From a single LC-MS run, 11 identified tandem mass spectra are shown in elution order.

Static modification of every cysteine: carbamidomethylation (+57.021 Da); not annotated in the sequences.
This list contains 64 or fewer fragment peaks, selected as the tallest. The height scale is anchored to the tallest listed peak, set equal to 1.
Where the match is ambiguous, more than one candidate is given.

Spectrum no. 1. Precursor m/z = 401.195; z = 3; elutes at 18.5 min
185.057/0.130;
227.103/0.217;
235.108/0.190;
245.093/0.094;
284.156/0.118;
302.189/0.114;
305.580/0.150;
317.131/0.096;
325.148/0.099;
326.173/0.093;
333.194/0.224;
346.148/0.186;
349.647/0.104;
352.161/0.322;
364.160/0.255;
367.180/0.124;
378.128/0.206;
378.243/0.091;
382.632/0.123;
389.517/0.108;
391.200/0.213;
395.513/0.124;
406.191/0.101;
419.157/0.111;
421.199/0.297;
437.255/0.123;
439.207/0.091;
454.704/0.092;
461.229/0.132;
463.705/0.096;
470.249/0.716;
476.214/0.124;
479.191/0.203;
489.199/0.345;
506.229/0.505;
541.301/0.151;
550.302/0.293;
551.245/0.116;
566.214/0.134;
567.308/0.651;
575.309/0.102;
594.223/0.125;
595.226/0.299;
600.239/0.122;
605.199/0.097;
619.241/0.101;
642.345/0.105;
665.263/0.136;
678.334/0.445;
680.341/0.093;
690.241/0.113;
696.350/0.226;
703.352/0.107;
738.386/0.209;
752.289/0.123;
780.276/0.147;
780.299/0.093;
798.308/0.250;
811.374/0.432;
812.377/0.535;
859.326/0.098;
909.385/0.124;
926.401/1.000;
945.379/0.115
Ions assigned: 333.194 is y(2) +WK, 470.249 is y(3) +H, 567.308 is y(4) +P, 284.156 is y(4)^2, 696.350 is y(5) +E, 811.374 is y(6) +D, 406.191 is y(6)^2, 926.401 is y(7) +D, 463.705 is y(7)^2, 391.200 is b(3) +KFD, 506.229 is b(4) +D, 678.334 is y(5)-H2O, 909.385 is y(7)-NH3, 454.704 is y(7)-H2O^2, 489.199 is b(4)-NH3, 395.513 is precursor-NH3^3, 227.103 is int. EP, 364.160 is int. EPH, 378.128 is int. FDD, 421.199 is int. PHW, 479.191 is int. DEPH
Rank 1: KFDDEPHWK (very high)

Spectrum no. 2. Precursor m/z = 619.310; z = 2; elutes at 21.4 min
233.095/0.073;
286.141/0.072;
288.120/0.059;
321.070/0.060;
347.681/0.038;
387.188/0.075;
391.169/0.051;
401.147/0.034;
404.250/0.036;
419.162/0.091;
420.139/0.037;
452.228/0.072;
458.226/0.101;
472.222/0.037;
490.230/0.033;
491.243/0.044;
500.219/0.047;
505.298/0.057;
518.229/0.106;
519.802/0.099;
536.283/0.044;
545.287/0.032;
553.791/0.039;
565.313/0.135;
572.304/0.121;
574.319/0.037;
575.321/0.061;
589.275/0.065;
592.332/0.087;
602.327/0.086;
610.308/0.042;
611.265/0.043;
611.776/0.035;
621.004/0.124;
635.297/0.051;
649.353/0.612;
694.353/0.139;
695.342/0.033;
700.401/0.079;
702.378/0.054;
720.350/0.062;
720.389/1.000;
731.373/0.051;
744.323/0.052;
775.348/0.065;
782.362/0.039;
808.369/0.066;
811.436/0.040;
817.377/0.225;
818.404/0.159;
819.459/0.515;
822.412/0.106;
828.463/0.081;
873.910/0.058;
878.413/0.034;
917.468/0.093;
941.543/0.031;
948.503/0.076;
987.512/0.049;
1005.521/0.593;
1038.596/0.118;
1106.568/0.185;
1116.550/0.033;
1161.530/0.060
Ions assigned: 404.250 is y(4), 505.298 is y(5) +T, 592.332 is y(6) +S, 649.353 is y(7) +G, 720.389 is y(8) +A, 819.459 is y(9) +V, 948.503 is y(10) +E, 1005.521 is y(11) +G, 1106.568 is y(12) +T, 553.791 is y(12)^2, 233.095 is b(2) +MT, 419.162 is b(4) +GE, 518.229 is b(5) +V, 574.319 is y(6)-H2O, 702.378 is y(8)-H2O, 987.512 is y(11)-H2O, 401.147 is b(4)-H2O, 500.219 is b(5)-H2O, 610.308 is precursor-H2O^2, 286.141 is int. GEV, 288.120 is int. TGE, 387.188 is int. TGEV
Rank 1: MTGEVAGSTGSLK (very high)

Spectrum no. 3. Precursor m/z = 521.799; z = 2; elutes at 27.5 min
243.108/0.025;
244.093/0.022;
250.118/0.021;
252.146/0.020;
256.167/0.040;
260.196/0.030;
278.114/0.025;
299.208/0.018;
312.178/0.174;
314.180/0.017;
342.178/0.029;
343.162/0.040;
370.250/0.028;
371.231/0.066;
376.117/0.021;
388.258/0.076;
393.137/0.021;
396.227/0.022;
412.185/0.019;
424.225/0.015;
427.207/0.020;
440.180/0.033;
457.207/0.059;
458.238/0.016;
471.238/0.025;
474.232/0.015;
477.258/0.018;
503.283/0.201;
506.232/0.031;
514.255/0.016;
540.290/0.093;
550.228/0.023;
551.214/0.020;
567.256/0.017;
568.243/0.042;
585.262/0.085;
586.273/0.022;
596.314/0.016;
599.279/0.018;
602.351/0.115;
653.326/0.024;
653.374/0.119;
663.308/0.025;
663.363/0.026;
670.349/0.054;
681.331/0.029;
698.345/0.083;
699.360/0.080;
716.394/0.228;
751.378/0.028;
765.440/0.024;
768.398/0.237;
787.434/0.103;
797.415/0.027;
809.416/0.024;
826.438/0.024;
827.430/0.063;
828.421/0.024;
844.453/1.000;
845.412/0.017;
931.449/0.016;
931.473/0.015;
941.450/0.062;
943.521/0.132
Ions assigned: 260.196 is y(2) +LK, 388.258 is y(3) +Q, 503.283 is y(4) +D, 602.351 is y(5) +V, 716.394 is y(6) +N, 787.434 is y(7) +A, 844.453 is y(8) +G, 943.521 is y(9) +V, 256.167 is b(3) +VVG, 371.231 is y(3)-NH3, 826.438 is y(8)-H2O, 827.430 is y(8)-NH3, 243.108 is int. GAN, 244.093 is int. DQ, 342.178 is int. VGAN, 343.162 is int. VDQ, 457.207 is int. NVDQ
Rank 1: VVGANVDQLK (very high)

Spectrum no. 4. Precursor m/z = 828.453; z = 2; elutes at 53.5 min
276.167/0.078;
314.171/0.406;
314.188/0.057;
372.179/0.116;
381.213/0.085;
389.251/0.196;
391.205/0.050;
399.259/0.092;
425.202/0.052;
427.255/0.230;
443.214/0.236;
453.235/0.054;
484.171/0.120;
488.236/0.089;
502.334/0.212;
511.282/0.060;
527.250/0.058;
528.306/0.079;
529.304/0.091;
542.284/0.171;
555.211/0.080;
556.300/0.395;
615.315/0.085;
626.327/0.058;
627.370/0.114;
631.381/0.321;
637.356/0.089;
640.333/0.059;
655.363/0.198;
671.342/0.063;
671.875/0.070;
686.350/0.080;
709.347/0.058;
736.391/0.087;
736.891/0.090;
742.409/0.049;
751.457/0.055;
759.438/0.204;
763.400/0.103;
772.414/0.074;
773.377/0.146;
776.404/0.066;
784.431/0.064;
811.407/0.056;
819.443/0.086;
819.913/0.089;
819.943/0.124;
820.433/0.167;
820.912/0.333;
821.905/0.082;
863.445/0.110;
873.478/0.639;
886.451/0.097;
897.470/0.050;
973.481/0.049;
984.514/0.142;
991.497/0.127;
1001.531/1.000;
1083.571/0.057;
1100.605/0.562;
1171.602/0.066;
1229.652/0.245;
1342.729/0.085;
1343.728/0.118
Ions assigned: 276.167 is y(2) +TR, 389.251 is y(3) +I, 502.334 is y(4) +L, 631.381 is y(5) +E, 759.438 is y(6) +Q, 873.478 is y(7) +N, 1001.531 is y(8) +Q, 1100.605 is y(9) +V, 1229.652 is y(10) +E, 1342.729 is y(11) +L, 671.875 is y(11)^2, 736.391 is y(12)^2 +E, 314.171 is b(3) +IAE, 427.255 is b(4) +L, 556.300 is b(5) +E, 655.363 is b(6) +V, 897.470 is b(8) +QN, 742.409 is y(6)-NH3, 984.514 is y(8)-NH3, 1083.571 is y(9)-NH3, 763.400 is y(13)-NH3^2, 637.356 is b(6)-H2O, 399.259 is a(4), 528.306 is a(5), 627.370 is a(6), 819.443 is precursor-H2O^2, 819.943 is precursor-NH3^2, 372.179 is int. ELE, 443.214 is int. AELE, 736.891 is y(12)^2 iso1, 1343.728 is y(11) iso1
Rank 1: IAELEVQNQELITR (very high)

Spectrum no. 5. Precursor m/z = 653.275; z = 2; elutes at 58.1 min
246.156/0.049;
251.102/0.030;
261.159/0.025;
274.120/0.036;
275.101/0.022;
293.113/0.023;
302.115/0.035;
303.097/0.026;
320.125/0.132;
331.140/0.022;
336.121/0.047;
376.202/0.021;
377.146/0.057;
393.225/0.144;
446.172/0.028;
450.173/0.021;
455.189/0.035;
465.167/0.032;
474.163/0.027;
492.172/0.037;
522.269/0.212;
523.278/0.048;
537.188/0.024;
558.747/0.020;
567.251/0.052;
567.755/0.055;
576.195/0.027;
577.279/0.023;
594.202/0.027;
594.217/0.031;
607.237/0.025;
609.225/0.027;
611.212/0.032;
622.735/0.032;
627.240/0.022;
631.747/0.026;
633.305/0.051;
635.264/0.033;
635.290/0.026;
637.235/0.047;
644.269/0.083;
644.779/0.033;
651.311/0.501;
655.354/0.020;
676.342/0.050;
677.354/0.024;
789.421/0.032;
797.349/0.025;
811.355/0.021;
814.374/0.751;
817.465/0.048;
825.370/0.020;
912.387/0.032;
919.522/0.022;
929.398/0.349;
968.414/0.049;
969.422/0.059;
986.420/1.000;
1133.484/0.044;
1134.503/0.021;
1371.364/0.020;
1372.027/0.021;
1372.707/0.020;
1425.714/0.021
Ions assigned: 246.156 is y(2) +AR, 393.225 is y(3) +F, 522.269 is y(4) +E, 651.311 is y(5) +E, 814.374 is y(6) +Y, 929.398 is y(7) +D, 986.420 is y(8) +G, 1133.484 is y(9) +F, 567.251 is y(9)^2, 320.125 is b(3) +DGF, 377.146 is b(4) +G, 492.172 is b(5) +D, 376.202 is y(3)-NH3, 633.305 is y(5)-H2O, 797.349 is y(6)-NH3, 968.414 is y(8)-H2O, 302.115 is b(3)-H2O, 474.163 is b(5)-H2O, 644.269 is precursor-H2O^2, 275.101 is int. YE-H2O, 293.113 is int. YE, 336.121 is int. GDY, 567.755 is y(9)^2 iso1, 969.422 is y(8)-H2O iso1
Rank 1: DGFGDYEEFAR (very high)

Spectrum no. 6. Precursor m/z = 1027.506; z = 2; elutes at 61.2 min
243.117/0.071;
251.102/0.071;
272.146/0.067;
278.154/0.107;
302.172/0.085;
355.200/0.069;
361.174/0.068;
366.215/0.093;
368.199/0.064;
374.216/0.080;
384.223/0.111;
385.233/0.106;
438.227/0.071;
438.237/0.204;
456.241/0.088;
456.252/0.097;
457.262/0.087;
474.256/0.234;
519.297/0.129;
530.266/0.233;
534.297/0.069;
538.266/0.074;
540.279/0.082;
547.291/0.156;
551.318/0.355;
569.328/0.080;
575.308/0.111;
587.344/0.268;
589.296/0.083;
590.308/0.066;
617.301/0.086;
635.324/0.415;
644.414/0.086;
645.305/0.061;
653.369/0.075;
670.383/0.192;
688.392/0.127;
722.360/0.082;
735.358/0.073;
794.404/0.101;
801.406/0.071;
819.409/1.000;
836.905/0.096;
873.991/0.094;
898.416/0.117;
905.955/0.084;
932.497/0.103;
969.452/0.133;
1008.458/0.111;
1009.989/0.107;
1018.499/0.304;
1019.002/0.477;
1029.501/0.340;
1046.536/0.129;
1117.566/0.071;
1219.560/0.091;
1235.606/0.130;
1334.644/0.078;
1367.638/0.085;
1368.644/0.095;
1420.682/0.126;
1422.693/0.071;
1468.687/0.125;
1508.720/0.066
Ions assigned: 278.154 is y(2) +MK, 538.266 is y(4) +PY, 635.324 is y(5) +P, 722.360 is y(6) +S, 819.409 is y(7) +P, 932.497 is y(8) +L, 1046.536 is y(9) +N, 1420.682 is y(13), 384.223 is b(4), 547.291 is b(5) +Y, 1008.458 is b(10), 1235.606 is b(12) +NL, 801.406 is y(7)-H2O, 1029.501 is y(9)-NH3, 366.215 is b(4)-H2O, 530.266 is b(5)-NH3, 617.301 is b(6)-NH3, 519.297 is a(5), 1018.499 is precursor-H2O^2, 1019.002 is precursor-NH3^2, 251.102 is int. YS
Rank 1: QAAIYSATDSNLPSPPYMK (very high)

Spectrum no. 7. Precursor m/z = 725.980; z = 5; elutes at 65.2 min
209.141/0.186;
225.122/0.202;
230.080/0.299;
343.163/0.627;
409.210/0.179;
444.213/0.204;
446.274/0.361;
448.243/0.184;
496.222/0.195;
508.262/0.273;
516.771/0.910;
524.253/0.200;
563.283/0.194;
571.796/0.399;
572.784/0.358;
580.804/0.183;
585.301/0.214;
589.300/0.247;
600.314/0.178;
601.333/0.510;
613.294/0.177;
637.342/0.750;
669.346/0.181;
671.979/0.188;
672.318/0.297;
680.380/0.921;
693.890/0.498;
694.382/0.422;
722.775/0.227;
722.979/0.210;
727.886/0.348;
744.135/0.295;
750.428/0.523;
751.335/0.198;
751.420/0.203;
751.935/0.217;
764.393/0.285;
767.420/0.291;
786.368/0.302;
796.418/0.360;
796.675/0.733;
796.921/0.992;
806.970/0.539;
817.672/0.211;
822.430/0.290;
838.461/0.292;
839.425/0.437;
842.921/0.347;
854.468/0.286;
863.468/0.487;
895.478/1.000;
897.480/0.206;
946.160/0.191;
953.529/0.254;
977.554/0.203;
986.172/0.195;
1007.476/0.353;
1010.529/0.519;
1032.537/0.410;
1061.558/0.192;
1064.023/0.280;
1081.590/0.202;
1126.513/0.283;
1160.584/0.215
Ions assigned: 446.274 is y(4), 680.380 is y(6) +PH, 767.420 is y(7) +S, 838.461 is y(8) +A, 895.478 is y(9) +G, 448.243 is y(9)^2, 1032.537 is y(10) +H, 516.771 is y(10)^2, 1160.584 is y(11) +Q, 580.804 is y(11)^2, 637.342 is y(12)^2 +L, 693.890 is y(13)^2 +L, 750.428 is y(14)^2 +L, 806.970 is y(15)^2 +L, 977.554 is y(19)^2, 1061.558 is y(29)^3, 230.080 is b(2) +ND, 343.163 is b(3) +L, 444.213 is b(4) +T, 1007.476 is b(18)^2, 671.979 is b(18)^3, 1064.023 is b(19)^2 +L, 508.262 is y(10)-NH3^2, 571.796 is y(11)-H2O^2, 672.318 is b(18)^3 iso1
Rank 1: NDLTPLHCAVHYNHGNVALLLLQHGASPHVTAR (high)

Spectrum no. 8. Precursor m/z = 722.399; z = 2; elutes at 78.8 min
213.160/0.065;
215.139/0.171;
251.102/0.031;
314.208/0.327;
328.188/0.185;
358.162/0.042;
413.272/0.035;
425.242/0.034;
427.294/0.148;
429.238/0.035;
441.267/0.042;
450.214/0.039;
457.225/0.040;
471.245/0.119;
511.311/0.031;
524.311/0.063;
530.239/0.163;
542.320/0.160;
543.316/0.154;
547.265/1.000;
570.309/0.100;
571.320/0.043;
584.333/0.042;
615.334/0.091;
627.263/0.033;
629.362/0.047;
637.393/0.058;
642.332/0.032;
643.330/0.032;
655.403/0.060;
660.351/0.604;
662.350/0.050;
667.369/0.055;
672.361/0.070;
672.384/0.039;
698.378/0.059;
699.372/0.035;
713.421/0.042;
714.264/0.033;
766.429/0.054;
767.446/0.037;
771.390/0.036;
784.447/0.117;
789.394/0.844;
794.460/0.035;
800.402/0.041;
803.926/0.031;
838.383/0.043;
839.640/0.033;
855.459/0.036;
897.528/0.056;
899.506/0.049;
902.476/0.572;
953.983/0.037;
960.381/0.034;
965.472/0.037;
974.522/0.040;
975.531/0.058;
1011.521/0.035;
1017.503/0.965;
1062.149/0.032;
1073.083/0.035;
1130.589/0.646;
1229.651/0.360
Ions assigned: 450.214 is y(4), 547.265 is y(5) +P, 660.351 is y(6) +L, 789.394 is y(7) +E, 902.476 is y(8) +I, 1017.503 is y(9) +D, 1130.589 is y(10) +I, 1229.651 is y(11) +V, 615.334 is y(11)^2, 215.139 is b(2) +TI, 314.208 is b(3) +V, 427.294 is b(4) +I, 542.320 is b(5) +D, 655.403 is b(6) +I, 784.447 is b(7) +E, 897.528 is b(8) +L, 530.239 is y(5)-NH3, 642.332 is y(6)-H2O, 643.330 is y(6)-NH3, 771.390 is y(7)-H2O, 524.311 is b(5)-H2O, 637.393 is b(6)-H2O, 766.429 is b(7)-H2O, 213.160 is int. IV, 328.188 is int. VID, 358.162 is int. DIE, 471.245 is int. IDIE
Rank 1: TIVIDIELPSGMR (very high)

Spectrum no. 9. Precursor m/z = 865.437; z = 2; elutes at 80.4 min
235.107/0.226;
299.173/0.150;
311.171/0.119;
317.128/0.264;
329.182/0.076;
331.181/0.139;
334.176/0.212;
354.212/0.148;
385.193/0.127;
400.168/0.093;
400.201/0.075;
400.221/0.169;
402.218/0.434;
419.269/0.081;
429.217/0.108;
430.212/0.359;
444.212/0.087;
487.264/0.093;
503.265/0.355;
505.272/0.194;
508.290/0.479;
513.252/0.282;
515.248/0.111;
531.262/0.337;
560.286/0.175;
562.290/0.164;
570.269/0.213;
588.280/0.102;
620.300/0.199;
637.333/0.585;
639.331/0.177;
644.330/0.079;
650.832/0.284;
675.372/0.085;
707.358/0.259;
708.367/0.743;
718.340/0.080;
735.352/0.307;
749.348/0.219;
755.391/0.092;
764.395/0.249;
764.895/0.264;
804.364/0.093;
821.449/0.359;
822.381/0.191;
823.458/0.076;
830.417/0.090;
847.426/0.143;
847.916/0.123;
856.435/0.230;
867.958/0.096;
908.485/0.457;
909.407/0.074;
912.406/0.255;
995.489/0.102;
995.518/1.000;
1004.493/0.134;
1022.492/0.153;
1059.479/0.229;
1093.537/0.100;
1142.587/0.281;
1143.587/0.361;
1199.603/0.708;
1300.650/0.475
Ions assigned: 508.290 is y(4), 637.333 is y(5) +E, 708.367 is y(6) +A, 821.449 is y(7) +L, 908.485 is y(8) +S, 995.518 is y(9) +S, 1142.587 is y(10) +F, 1199.603 is y(11) +G, 1300.650 is y(12) +T, 650.832 is y(12)^2, 764.395 is y(15)^2 +GGL, 317.128 is b(4), 430.212 is b(5) +L, 531.262 is b(6) +T, 588.280 is b(7) +G, 735.352 is b(8) +F, 822.381 is b(9) +S, 909.407 is b(10) +S, 1022.492 is b(11) +L, 1093.537 is b(12) +A, 620.300 is y(5)-NH3, 755.391 is y(15)-H2O^2, 513.252 is b(6)-H2O, 570.269 is b(7)-H2O, 804.364 is b(9)-H2O, 1004.493 is b(11)-H2O, 402.218 is a(5), 503.265 is a(6), 560.286 is a(7), 707.358 is a(8), 856.435 is precursor-H2O^2, 235.107 is int. FS, 329.182 is int. GGLT, 334.176 is int. GYL, 764.895 is y(15)^2 iso1, 1143.587 is y(10) iso1
Rank 1: AMGGLTGFSSLAEGYLR (very high)

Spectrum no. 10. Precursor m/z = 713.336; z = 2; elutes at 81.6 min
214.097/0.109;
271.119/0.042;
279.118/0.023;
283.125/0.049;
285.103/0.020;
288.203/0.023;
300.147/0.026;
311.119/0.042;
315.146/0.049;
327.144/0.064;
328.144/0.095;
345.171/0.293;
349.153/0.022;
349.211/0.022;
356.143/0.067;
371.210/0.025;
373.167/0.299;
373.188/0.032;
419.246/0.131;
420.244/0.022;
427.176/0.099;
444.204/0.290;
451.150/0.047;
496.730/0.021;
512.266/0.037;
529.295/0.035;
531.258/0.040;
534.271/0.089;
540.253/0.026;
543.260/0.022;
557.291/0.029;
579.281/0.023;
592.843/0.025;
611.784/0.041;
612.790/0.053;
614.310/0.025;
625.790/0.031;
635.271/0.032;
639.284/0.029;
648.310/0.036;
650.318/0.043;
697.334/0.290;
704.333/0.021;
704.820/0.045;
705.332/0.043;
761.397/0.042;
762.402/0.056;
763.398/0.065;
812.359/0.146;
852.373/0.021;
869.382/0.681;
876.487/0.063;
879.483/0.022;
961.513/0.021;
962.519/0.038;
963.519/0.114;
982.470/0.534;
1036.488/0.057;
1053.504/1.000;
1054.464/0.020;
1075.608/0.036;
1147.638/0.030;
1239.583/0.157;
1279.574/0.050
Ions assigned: 288.203 is y(2) +IR, 419.246 is y(3) +M, 534.271 is y(4) +D, 697.334 is y(5) +Y, 812.359 is y(6) +D, 869.382 is y(7) +G, 982.470 is y(8) +L, 1053.504 is y(9) +A, 1239.583 is y(10) +W, 373.167 is b(2) +WW, 444.204 is b(3) +A, 557.291 is b(4) +L, 614.310 is b(5) +G, 1036.488 is y(9)-NH3, 611.784 is y(10)-NH3^2, 345.171 is a(2), 529.295 is a(4), 704.333 is precursor-H2O^2, 704.820 is precursor-NH3^2, 371.210 is int. WAL, 451.150 is int. GDYD
Rank 1: WWALGDYDMIR (very high)

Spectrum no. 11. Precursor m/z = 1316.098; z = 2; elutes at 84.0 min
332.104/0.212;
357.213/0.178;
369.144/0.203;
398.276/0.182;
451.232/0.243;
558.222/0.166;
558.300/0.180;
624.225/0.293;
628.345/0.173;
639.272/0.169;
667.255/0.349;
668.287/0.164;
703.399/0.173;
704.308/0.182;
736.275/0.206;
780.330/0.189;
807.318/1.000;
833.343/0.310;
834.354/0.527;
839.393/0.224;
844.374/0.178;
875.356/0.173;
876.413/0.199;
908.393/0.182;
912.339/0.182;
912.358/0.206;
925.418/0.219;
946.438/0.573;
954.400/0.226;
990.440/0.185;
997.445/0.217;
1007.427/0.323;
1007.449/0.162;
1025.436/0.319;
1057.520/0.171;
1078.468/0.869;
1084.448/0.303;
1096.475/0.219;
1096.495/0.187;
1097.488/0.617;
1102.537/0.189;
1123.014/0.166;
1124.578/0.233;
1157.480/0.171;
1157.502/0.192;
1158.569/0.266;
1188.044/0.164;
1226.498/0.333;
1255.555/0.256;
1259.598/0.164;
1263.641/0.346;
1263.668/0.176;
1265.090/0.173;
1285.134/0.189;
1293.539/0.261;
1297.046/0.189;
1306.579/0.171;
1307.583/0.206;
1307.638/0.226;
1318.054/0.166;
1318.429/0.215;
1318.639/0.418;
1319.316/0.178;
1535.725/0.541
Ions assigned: 451.232 is y(3) +EFR, 1084.448 is y(8), 1226.498 is y(10) +AA, 1535.725 is y(13) +PLV, 332.104 is b(3) +SDE, 667.255 is b(6) +TSF, 912.358 is b(9) +SAS, 1025.436 is b(10) +L, 1096.475 is b(11) +A, 736.275 is b(7)-H2O, 807.318 is b(8)-H2O, 1007.427 is b(10)-H2O, 1078.468 is b(11)-H2O, 997.445 is a(10), 1307.583 is precursor-NH3^2
Rank 1: SDETSFSASLAPLVAACQSEEEFR (high)

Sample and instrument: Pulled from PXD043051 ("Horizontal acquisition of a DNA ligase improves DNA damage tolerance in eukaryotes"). Sample source (organism): Adineta vaga. Sample details: material: whole animal soluble protein extract. Peptides were produced with trypsin as the protease. Mass spectrometer: timsTOF Pro.